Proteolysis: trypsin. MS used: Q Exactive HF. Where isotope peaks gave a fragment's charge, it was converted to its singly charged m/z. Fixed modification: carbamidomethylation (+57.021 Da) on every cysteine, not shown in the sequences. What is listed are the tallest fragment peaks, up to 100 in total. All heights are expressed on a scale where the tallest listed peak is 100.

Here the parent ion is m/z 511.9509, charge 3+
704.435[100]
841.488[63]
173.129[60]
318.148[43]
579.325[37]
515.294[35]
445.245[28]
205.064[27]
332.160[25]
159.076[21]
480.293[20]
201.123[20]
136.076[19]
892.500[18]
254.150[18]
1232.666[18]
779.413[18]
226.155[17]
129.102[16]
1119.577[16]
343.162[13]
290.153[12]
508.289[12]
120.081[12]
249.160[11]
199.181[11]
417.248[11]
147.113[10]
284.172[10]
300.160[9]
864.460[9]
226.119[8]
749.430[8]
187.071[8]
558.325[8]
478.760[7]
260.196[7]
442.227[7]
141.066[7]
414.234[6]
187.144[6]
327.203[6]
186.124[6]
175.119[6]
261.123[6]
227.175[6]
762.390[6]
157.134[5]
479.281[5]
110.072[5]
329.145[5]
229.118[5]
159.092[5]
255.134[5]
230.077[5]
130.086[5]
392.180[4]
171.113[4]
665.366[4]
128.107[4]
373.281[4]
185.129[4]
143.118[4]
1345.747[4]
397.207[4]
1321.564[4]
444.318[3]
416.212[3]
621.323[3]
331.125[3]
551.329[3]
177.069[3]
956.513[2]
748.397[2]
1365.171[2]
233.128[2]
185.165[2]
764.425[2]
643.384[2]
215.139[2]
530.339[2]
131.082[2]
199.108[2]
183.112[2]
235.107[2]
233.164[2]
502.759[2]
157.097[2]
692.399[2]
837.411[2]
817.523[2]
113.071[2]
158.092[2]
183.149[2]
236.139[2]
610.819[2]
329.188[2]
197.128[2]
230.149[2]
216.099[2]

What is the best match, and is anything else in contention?
TVLDNVLNNAPVHK
How sure: 99%

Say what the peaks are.
173.13 -> a_2; 445.25 -> y_12³⁺; 480.29 -> y_4; 201.12 -> b_2; 892.50 -> y_8; 1232.67 -> b_12-H2O; 779.41 -> y_7; 129.10 -> y_1-H2O; 343.16 -> internal LDN; 147.11 -> y_1; 284.17 -> y_2; 442.23 -> internal VLDN; 327.20 -> internal NVL; 762.39 -> y_7-NH3; 110.07 -> imm. H; 329.15 -> internal DNV; 130.09 -> y_1-NH3; 665.37 -> y_6; 551.33 -> y_5; 183.11 -> b_2-H2O; 610.82 -> y_11²⁺